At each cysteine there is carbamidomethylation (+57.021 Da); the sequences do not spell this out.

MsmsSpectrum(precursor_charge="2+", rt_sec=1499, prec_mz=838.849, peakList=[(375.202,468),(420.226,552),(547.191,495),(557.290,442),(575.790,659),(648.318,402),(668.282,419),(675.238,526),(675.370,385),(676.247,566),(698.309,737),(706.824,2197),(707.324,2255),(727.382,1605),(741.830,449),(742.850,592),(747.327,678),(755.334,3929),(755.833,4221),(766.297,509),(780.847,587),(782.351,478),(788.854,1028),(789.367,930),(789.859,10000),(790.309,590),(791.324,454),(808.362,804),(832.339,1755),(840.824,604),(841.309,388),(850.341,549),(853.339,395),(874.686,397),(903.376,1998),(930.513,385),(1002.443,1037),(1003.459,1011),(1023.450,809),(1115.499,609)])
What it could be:
1) PS[Phospho]PNAQVACDHCLK (prob. 0.99)
Elemental formula: C65H106N21O25PS2 | Calculated mass: 1675.6848 Da | Matched intensity: 48% | Cleavage: one end was not made by the enzyme | Stretches of unproven order: P3-A5, C9-D10, C12-K14
Peaks accounted for: 420.23 [y3] | 547.19 [b5] | 557.29 [y4] | 675.24 [b6] | 698.31 [y12-NH3(2+)] | 706.82 [y12(2+)] | 707.32 [y12(2+) isotope] | 789.86 [prec-H3PO4(2+)] | 790.31 [y13(2+)] | 832.34 [y6] | 903.38 [y7] | 1002.44 [y8]

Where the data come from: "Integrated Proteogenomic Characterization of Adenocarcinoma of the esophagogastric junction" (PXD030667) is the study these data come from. The sample was prepared from Homo sapiens. Protease used: trypsin. MS/MS acquired on autoflex.